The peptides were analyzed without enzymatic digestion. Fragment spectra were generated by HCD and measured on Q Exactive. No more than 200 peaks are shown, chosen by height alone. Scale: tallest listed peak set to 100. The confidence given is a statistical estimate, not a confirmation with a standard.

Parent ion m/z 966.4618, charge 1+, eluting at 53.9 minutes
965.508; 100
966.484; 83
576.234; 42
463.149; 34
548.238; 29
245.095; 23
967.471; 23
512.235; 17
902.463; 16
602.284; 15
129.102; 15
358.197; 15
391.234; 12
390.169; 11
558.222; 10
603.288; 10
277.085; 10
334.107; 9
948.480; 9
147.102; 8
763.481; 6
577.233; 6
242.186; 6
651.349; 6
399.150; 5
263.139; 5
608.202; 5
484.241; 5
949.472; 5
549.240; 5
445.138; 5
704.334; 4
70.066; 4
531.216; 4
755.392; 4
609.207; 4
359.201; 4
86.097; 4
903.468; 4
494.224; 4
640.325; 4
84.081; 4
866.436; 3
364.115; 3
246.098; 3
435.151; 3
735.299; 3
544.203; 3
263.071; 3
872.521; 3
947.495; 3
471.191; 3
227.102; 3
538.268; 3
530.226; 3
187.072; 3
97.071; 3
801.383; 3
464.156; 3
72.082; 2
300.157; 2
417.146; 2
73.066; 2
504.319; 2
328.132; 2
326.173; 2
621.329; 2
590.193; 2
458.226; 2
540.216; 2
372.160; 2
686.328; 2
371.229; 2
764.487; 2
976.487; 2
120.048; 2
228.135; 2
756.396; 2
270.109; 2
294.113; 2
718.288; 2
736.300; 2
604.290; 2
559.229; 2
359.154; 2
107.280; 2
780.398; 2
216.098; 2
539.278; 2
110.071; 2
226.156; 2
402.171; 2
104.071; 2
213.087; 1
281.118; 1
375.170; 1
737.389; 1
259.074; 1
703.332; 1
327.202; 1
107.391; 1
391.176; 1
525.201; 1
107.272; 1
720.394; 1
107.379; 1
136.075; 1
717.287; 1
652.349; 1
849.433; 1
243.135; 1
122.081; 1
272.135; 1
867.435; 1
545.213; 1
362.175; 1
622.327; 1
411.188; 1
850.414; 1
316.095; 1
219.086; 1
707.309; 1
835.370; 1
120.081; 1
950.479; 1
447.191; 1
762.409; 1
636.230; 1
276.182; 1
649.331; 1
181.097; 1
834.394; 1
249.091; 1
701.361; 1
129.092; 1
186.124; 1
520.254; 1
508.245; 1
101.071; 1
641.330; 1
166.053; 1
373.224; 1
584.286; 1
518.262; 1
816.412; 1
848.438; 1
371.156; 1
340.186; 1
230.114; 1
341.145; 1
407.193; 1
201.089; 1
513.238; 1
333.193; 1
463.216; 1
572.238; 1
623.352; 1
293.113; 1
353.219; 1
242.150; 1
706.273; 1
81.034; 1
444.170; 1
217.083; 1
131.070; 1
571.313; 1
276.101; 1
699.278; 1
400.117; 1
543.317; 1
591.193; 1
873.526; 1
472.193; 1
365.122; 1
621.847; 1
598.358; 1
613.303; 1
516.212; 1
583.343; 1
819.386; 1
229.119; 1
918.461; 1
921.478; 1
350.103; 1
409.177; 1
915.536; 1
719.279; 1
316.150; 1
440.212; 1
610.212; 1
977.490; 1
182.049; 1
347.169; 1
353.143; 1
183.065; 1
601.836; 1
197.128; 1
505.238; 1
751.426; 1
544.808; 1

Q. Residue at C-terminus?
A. F, phenylalanine.

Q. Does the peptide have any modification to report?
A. Yes. Modification entry: oxidation on M3.

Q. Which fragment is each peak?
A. 263.139 y2+ | 391.234 y3+ | 504.319 y4+ | 780.398 y6+ | 187.072 b2+ | 334.107 b3+ | 463.149 b4+ | 576.234 b5+ | 704.334 b6+ | 801.383 b7+ | 373.224 y3-H2O+ | 270.109 b3-CH4SO+ | 399.150 b4-CH4SO+ | 445.138 b4-H2O+ | 512.235 b5-CH4SO+ | 558.222 b5-H2O+ | 435.151 a4+ | 548.238 a5+ | 902.463 precursor-CH4SO+ | 353.219 int ELK-H2O | 371.229 int ELK | 372.160 int M[Oxidation]EL-H2O | 390.169 int M[Oxidation]EL | 518.262 int M[Oxidation]ELK | 70.066 P immonium | 84.081 K-NH3 immonium | 86.097 L/I immonium | 120.081 F immonium | 391.176 int M[Oxidation]EL isotope | 464.156 b4+ isotope | 513.238 b5-CH4SO+ isotope | 549.240 a5+ isotope | 559.229 b5-H2O+ isotope | 577.233 b5+ isotope | 903.468 precursor-CH4SO+ isotope

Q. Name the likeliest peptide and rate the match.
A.
- GEM[Oxidation]ELKPF - secure, 99%

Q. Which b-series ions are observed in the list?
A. b2, b3, b4, b5, b6 and b7.

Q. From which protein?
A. DNA topoisomerase 2-alpha (TOP2A, P11388), residues 202 to 209.

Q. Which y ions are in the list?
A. y2, y3, y4 and y6.